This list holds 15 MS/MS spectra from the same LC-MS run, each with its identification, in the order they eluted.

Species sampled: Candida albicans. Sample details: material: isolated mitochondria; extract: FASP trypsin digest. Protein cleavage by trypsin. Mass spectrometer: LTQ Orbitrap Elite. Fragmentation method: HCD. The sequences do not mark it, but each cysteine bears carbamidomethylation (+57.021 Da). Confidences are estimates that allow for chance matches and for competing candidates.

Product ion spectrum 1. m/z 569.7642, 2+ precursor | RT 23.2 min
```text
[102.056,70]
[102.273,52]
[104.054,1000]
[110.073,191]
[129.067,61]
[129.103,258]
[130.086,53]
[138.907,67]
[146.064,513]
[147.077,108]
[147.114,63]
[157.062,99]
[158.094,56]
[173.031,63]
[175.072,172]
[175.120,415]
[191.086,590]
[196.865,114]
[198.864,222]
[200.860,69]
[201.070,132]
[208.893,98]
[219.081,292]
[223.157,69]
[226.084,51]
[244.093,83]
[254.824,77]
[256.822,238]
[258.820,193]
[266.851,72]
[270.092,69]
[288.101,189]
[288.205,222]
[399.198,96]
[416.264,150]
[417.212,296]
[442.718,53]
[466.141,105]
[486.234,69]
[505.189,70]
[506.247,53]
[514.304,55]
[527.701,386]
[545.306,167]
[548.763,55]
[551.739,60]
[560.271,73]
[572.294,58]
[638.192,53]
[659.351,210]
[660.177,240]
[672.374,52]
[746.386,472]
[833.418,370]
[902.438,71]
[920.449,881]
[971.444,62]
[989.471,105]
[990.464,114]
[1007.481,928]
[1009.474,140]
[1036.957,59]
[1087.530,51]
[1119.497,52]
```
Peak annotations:
imm. M: 104.054
y9: 1007.481
y8: 920.449
a2: 191.086
y6: 746.386
y1: 175.120
y7: 833.418
y7^2: 417.212
b2: 219.081
y2: 288.205
y5: 659.351
b3-H2O: 288.101
internal SS: 175.072
y4: 545.306
y3: 416.264
b2-H2O: 201.070
y9-NH3: 990.464
internal SS-CO: 147.077
y9-H2O: 989.471
internal SS-H2O: 157.062
internal NE: 244.093
y8-H2O: 902.438
imm. E: 102.056
y1-NH3: 158.094
internal NE-H2O: 226.084
Peptide matches:
#1 MSSSSNEQLR [near certain]
Mods: none; Backbone bonds with an ion: 9 of 9; Neutral mass: 1137.514 Da

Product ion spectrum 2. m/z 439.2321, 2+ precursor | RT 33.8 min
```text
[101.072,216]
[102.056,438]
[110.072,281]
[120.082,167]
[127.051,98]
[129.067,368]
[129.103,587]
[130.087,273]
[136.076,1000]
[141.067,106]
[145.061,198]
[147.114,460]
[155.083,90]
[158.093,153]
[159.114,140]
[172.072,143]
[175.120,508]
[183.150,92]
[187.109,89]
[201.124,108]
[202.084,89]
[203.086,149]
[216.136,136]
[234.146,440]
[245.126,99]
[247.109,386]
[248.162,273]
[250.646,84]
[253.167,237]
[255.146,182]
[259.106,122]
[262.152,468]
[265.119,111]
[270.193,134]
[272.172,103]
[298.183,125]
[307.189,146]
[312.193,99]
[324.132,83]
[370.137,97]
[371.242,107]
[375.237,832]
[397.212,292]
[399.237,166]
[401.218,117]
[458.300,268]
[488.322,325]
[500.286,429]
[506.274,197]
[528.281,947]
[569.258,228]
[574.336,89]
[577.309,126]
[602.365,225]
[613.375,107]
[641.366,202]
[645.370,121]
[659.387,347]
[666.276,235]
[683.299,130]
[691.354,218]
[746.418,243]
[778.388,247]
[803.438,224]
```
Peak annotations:
y1: 175.120
y7: 778.388
y6: 691.354
y4: 506.274
y2-NH3: 255.146
imm. F: 120.082
y1-NH3: 158.093
a2: 159.114
y5: 577.309
y2: 272.172
y4-NH3^2: 245.126
b2: 187.109
Peptide matches:
#1 VSNASFPR [very likely]
Mods: none; Backbone bonds with an ion: 6 of 7; Neutral mass: 876.450 Da
Likely co-fragmented peptide: AGSGNILSR, 2+, precursor 437.74. Ions: b2 129.067, y2 262.152, y3 375.237, y4 488.322, y5 602.365, y6 659.387, y7 746.418, y8 803.438

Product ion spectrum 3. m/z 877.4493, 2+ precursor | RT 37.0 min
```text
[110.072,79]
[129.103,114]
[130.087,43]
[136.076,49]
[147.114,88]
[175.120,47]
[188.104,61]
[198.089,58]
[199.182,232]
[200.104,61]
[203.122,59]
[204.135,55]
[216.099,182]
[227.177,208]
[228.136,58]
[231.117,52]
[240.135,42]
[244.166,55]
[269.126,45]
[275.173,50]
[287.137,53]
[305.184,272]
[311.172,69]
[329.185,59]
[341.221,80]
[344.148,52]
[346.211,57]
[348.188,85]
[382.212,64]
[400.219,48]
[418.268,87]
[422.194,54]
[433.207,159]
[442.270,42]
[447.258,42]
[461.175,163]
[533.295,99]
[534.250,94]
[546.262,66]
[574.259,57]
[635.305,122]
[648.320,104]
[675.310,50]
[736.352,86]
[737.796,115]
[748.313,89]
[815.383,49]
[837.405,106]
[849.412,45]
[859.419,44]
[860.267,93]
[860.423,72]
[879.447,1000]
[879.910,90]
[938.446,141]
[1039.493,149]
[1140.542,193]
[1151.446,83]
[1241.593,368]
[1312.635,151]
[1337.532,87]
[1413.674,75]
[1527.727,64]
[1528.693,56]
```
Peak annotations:
y13: 1241.593
a2: 199.182
b2: 227.177
y12: 1140.542
internal TGG: 216.099
y5: 433.207
y14: 1312.635
y11: 1039.493
y10: 938.446
y7: 635.305
y1-H2O: 129.103
y9: 837.405
y6: 534.250
y1: 147.114
y8: 736.352
b3: 341.221
y15: 1413.674
internal LNT-H2O: 311.172
y16: 1527.727
internal LNT: 329.185
internal TGG-H2O: 198.089
internal NTA: 287.137
internal LNTA: 400.219
internal NTA-H2O: 269.126
y1-NH3: 130.087
b4: 442.270
Peptide matches:
#1 ILNTATTTTTTTTGGGDK [near certain]
Mods: none; Backbone bonds with an ion: 13 of 17; Neutral mass: 1752.884 Da

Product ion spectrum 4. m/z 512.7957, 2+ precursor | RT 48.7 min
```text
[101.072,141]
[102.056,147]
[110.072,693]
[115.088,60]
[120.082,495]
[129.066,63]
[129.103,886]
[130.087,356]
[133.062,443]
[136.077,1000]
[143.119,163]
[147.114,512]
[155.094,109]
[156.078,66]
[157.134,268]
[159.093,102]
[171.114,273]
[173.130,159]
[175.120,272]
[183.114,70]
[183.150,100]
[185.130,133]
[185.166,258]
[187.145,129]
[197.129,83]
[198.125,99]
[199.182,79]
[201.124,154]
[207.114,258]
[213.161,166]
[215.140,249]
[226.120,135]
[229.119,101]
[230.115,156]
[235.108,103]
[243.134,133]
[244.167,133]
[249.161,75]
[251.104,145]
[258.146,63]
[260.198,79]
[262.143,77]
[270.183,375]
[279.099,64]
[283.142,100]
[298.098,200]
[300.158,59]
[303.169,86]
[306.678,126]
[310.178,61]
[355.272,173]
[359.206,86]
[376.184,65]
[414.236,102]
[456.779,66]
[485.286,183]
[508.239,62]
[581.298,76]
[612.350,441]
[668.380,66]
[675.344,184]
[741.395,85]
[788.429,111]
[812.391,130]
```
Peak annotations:
y6: 612.350
b2: 171.114
y1: 175.120
a2: 143.119
imm. E: 102.056
y6^2: 306.678
y3: 359.206
y7: 741.395
Peptide matches:
#1 VAIEPGVPSR [very likely]
Mods: none; Backbone bonds with an ion: 5 of 9; Neutral mass: 1023.577 Da

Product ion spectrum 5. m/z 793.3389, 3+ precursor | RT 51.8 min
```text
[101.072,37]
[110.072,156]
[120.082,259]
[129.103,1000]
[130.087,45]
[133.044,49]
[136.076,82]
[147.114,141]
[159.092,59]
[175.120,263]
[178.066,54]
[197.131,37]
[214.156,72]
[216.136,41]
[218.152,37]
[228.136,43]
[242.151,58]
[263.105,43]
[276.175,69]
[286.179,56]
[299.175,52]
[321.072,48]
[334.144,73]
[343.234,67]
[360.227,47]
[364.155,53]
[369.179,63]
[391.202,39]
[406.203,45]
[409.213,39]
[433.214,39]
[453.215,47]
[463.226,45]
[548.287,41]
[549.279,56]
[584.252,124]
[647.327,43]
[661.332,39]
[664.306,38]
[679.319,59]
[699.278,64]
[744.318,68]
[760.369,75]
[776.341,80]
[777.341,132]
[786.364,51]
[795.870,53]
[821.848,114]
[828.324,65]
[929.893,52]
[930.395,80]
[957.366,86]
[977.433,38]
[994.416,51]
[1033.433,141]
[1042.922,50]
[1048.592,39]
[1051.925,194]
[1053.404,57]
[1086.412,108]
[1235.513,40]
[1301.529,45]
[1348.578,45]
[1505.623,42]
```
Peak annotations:
y1: 175.120
imm. F: 120.082
y17^2: 1051.925
imm. H: 110.072
y4: 584.252
y13^2: 821.848
y8: 1086.412
y7: 957.366
imm. Y: 136.076
b8: 930.395
b2: 276.175
y12-H2O^2: 744.318
y6: 828.324
y5: 699.278
y15^2: 929.893
y16^2: 994.416
y17-H2O^2: 1042.922
y3: 453.215
y10: 1301.529
y12: 1505.623
b3: 391.202
Peptide matches:
#1 FKDETDHGFSKEEEDMYDR [near certain]
Mods: none; Backbone bonds with an ion: 14 of 18; Neutral mass: 2376.995 Da

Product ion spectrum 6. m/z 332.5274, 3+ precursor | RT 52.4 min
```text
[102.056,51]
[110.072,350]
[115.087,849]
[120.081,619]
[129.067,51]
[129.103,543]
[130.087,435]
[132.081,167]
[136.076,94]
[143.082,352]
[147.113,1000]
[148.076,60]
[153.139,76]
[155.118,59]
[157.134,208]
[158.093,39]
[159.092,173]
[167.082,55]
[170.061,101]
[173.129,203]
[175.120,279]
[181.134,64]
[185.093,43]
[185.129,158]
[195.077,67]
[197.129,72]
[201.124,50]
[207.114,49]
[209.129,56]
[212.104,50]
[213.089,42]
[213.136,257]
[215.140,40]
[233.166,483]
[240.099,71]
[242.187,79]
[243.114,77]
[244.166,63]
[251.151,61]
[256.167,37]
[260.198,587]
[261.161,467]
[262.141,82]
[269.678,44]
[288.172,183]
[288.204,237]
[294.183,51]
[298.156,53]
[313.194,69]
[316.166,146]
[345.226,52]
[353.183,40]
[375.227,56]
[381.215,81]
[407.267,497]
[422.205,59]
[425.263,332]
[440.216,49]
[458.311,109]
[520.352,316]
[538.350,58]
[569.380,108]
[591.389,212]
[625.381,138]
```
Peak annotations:
imm. H: 110.072
y3: 425.263
y1: 175.120
y3^2: 213.136
y2: 288.204
y5: 625.381
b2-H2O: 240.099
y5^2: 313.194
y4: 538.350
imm. E: 102.056
b4-H2O: 440.216
y4^2: 269.678
b3-H2O: 353.183
y1-NH3: 158.093
Peptide matches:
#1 QELSIHLR [near certain]
Mods: none; Backbone bonds with an ion: 5 of 7; Neutral mass: 994.560 Da

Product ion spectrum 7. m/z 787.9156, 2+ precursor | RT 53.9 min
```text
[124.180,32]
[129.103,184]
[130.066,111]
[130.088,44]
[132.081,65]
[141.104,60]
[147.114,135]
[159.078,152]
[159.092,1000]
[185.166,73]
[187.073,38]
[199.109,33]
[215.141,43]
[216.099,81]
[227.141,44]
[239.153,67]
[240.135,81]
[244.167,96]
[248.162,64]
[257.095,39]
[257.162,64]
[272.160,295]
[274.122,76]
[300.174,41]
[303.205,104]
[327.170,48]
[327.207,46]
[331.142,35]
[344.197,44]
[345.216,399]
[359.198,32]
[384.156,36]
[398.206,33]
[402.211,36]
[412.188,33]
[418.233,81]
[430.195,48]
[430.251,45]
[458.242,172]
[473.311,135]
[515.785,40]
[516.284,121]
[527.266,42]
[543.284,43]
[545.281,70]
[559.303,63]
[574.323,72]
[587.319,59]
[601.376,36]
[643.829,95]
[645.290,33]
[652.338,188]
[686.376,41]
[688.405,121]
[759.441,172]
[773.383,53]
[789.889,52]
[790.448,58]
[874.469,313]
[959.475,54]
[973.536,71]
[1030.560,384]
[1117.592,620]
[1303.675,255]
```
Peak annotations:
imm. W: 159.092
y11: 1117.592
y3: 345.216
y10: 1030.560
y8: 874.469
b3: 272.160
y12: 1303.675
y12^2: 652.338
y1-H2O: 129.103
y7: 759.441
b4: 458.242
b2: 159.078
y4: 473.311
y1: 147.114
y6: 688.405
a3: 244.167
y12-NH3^2: 643.829
internal SQ: 216.099
internal WS: 274.122
y9: 973.536
b5: 545.281
y2: 248.162
internal QK: 257.162
y11^2: 559.303
y3-H2O: 327.207
a4: 430.251
internal SQK: 344.197
y1-NH3: 130.088
b5-H2O: 527.266
internal IW: 300.174
y10^2: 515.785
internal DA: 187.073
y5: 601.376
internal WSG: 331.142
internal PT: 199.109
Peptide matches:
#1 TGIWSGVDASQKPTK [near certain]
Mods: none; Backbone bonds with an ion: 13 of 14; Neutral mass: 1573.817 Da

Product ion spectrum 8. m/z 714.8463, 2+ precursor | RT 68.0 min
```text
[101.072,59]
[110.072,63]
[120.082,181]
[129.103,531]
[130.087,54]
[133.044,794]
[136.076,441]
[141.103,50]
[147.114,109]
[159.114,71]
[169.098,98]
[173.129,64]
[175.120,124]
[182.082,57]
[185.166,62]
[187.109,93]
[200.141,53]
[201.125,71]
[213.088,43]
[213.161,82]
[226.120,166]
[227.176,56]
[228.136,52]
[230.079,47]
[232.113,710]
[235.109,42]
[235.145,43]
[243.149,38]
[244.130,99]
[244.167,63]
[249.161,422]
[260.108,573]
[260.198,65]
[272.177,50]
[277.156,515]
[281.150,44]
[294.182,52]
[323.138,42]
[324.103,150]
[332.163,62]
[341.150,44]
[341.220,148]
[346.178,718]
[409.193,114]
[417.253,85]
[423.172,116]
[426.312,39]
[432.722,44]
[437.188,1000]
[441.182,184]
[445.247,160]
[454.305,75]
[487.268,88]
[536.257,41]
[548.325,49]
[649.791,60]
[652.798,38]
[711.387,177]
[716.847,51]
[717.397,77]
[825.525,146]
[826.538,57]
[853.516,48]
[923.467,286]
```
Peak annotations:
imm. Y: 136.076
y7: 923.467
imm. F: 120.082
y5: 711.387
y1: 175.120
y4: 548.325
a2: 235.109
Peptide matches:
#1 FDDKPDYPYLR [very likely]
Mods: none; Backbone bonds with an ion: 4 of 10; Neutral mass: 1427.678 Da

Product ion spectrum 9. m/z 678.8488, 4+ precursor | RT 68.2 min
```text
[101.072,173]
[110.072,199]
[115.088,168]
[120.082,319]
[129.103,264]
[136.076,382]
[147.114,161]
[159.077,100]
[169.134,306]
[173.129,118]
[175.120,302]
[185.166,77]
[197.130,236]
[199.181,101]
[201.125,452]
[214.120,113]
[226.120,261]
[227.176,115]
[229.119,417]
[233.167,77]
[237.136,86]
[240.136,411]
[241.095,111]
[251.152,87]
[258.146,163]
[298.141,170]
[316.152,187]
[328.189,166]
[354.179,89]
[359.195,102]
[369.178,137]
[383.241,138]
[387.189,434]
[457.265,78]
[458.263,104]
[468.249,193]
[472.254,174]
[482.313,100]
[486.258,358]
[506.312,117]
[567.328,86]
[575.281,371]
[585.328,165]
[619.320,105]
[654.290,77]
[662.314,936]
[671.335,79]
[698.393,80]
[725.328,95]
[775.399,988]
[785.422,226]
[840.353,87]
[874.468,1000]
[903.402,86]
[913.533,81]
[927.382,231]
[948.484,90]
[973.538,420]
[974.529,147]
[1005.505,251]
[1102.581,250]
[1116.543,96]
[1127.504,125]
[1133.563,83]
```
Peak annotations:
imm. Y: 136.076
imm. F: 120.082
a2: 169.134
y1-H2O: 129.103
y9: 1005.505
b2: 197.130
y7: 785.422
imm. H: 110.072
internal TDV: 316.152
imm. Q: 101.072
internal TDV-H2O: 298.141
y1: 147.114
y3: 383.241
y4: 482.313
y10-NH3: 1116.543
y8: 948.484
internal PQQ: 354.179
y10: 1133.563
y6: 698.393
y12-NH3^2: 671.335
Peptide matches:
#1 VPPEKPSNIGTFSPQQGYSTDVHVK [very likely]
Mods: none; Backbone bonds with an ion: 9 of 24; Neutral mass: 2711.366 Da

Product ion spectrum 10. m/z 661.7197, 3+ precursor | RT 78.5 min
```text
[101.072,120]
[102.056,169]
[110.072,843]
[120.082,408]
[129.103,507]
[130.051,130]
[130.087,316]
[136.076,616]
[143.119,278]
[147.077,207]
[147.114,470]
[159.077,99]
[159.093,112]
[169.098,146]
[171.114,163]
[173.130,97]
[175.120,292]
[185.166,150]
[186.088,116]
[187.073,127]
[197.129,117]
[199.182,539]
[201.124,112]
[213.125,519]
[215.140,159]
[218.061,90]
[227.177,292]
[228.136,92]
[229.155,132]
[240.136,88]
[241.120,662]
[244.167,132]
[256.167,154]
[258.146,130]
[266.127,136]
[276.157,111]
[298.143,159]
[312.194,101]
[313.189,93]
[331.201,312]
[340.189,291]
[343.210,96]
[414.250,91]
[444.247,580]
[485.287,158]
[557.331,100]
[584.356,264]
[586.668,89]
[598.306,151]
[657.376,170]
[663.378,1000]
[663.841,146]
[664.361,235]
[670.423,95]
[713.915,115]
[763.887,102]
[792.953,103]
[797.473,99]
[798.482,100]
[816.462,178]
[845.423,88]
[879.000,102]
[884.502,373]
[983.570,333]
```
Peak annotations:
imm. H: 110.072
y4: 444.247
a2: 199.182
y1-H2O: 129.103
y1: 147.114
y1-NH3: 130.087
b2: 227.177
b12^2: 657.376
imm. E: 102.056
internal PAE: 298.143
y2-H2O: 258.146
imm. Q: 101.072
b13^2: 713.915
y2: 276.157
y14^2: 792.953
y16^2: 879.000
y7: 798.482
y5: 557.331
y6: 670.423
internal QLA: 313.189
Peptide matches:
#1 ILTAHQLALSHQLLPAEK [very likely]
Mods: none; Backbone bonds with an ion: 8 of 17; Neutral mass: 1982.137 Da

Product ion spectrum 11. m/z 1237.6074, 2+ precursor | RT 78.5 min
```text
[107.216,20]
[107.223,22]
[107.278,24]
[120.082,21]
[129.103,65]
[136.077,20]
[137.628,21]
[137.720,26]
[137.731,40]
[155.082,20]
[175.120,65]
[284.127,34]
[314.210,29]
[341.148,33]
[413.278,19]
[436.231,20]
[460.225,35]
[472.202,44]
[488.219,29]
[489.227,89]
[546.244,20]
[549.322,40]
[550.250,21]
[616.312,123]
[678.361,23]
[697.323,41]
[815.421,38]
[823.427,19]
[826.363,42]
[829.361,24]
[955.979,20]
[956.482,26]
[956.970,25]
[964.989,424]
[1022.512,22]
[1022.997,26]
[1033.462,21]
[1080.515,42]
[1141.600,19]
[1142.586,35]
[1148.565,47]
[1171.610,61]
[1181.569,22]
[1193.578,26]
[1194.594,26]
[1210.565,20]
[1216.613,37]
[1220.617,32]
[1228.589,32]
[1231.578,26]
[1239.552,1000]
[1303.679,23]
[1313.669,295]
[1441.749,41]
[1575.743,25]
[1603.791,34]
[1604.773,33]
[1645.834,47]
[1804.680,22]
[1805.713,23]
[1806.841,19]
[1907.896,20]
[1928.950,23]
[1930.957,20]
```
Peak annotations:
y18^2: 964.989
y12: 1313.669
internal PGEGFK: 616.312
y1: 175.120
y15: 1645.834
y13: 1441.749
y4: 549.322
y6: 815.421
y11: 1216.613
internal PGE: 284.127
internal PGEG: 341.148
precursor-H2O^2: 1228.589
internal PGEGF: 488.219
y18-NH3^2: 956.482
b8: 829.361
y18: 1928.950
y5: 678.361
y19^2: 1022.512
imm. F: 120.082
b10: 1033.462
b5: 546.244
b19-H2O: 1907.896
y18-H2O^2: 955.979
y3: 436.231
y15^2: 823.427
Peptide matches:
#1 ITSEDPGEGFKPSGGSLHELNFR [near certain]
Mods: none; Backbone bonds with an ion: 11 of 22; Neutral mass: 2473.200 Da

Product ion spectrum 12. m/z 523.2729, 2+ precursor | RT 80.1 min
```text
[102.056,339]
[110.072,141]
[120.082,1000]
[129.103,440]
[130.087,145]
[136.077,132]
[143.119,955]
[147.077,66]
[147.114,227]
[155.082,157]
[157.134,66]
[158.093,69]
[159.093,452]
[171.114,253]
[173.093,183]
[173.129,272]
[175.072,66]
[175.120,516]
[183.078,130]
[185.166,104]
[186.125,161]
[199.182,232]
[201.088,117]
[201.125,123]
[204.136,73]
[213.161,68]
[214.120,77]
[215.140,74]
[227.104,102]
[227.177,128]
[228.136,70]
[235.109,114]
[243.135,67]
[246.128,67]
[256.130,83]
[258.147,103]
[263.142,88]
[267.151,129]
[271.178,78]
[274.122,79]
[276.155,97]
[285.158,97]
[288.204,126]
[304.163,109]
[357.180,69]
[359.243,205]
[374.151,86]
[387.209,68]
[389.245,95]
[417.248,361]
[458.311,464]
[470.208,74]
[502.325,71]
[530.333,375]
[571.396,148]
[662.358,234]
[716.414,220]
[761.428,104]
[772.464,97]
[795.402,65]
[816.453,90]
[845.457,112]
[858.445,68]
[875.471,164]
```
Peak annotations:
y1: 175.120
imm. W: 159.093
y4: 530.333
y3: 417.248
a1: 102.056
y5: 716.414
a2: 173.093
b2-H2O: 183.078
b2: 201.088
y6: 845.457
y2: 304.163
y1-NH3: 158.093
Peptide matches:
#1 EAEWILER [near certain]
Mods: none; Backbone bonds with an ion: 6 of 7; Neutral mass: 1044.531 Da
Likely co-fragmented peptide: GLNVCLLEK, 2+, precursor 523.29. Ions: y1 147.114, b2 171.114, y2 276.155, b3 285.158, y3 389.245, y4 502.325, y5 662.358, y6 761.428, y7 875.471

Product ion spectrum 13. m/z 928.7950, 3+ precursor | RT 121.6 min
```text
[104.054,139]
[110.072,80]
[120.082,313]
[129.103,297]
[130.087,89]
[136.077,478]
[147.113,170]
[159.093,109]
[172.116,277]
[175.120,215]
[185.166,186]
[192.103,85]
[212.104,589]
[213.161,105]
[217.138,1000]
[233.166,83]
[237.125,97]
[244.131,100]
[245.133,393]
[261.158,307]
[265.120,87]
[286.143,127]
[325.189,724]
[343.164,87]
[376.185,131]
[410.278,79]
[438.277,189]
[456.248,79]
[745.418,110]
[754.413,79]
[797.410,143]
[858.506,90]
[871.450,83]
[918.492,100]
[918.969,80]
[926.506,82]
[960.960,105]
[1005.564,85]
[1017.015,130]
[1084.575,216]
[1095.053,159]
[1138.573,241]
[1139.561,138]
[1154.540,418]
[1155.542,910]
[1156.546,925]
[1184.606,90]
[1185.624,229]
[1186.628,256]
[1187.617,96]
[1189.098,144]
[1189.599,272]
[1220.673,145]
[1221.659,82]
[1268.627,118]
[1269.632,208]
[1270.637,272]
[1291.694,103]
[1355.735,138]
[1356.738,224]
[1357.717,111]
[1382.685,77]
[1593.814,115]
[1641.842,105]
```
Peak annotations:
a2: 217.138
imm. Y: 136.077
b2: 245.133
y2: 261.158
y1-H2O: 129.103
y22^2: 1270.637
y21^2 M+1: 1189.599
y20^2: 1138.573
y1: 147.113
y19^2: 1095.053
y21^2: 1189.098
imm. M: 104.054
y3: 376.185
y17^2: 1017.015
y2-NH3: 244.131
y1-NH3: 130.087
Peptide matches:
#1 MIYTSGVISDITREETLEELQDNK [very likely]
Mods: none; Backbone bonds with an ion: 8 of 23; Neutral mass: 2783.363 Da

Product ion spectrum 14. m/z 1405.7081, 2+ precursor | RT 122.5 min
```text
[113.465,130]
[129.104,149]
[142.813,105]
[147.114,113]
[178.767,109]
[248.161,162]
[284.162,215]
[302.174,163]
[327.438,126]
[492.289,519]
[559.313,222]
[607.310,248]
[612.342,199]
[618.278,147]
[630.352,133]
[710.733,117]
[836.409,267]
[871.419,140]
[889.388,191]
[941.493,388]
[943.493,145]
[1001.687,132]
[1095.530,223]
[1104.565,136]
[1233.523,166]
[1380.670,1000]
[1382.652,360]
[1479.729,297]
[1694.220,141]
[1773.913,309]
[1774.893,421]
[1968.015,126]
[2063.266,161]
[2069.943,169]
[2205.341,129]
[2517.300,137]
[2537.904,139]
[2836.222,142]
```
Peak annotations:
y13: 1380.670
y4: 492.289
y14: 1479.729
y7: 836.409
y5: 607.310
y10: 1095.530
b3-H2O: 284.162
b6-H2O: 612.342
b3: 302.174
y2: 248.161
y1-H2O: 129.104
b6: 630.352
y1: 147.114
Peptide matches:
#1 STLINTLCGGNSIVPTSSTATQDPFTK [very likely]
Mods: only the fixed ones; Backbone bonds with an ion: 10 of 26; Neutral mass: 2809.402 Da

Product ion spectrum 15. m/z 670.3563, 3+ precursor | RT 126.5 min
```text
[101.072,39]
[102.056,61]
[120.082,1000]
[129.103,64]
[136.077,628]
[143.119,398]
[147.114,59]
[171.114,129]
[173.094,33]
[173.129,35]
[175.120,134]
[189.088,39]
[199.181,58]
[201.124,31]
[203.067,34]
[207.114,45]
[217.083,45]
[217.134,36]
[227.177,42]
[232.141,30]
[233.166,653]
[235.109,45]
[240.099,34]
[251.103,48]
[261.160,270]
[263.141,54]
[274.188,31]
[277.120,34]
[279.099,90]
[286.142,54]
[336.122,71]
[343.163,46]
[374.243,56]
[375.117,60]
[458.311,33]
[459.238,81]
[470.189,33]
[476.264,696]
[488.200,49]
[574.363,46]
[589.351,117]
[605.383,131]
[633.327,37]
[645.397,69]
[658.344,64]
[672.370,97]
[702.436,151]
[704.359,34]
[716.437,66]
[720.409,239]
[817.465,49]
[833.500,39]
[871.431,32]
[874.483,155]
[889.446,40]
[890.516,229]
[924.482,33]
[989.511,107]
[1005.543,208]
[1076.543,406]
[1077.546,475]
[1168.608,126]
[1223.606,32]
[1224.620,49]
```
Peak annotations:
imm. F: 120.082
imm. Y: 136.077
y2: 261.160
a2: 171.114
y6: 645.397
y7: 716.437
y1-H2O: 129.103
imm. E: 102.056
y1: 147.114
y3: 374.243
y5: 574.363
b10: 889.446
imm. Q: 101.072
b6: 633.327
b7: 704.359
b10-H2O: 871.431
Peptide matches:
#1 TPATYVAAGGFEQAASLLNK [very likely]
Mods: none; Backbone bonds with an ion: 9 of 19; Neutral mass: 2008.047 Da
Likely co-fragmented peptide: LFSDGDLIPFGR, 2+, precursor 668.85. Ions: y1 175.120, y2 232.141, y4 476.264, y5 589.351, y6 702.436, y7 817.465, y8 874.483, y9 989.511, y10 1076.543, y11 1223.606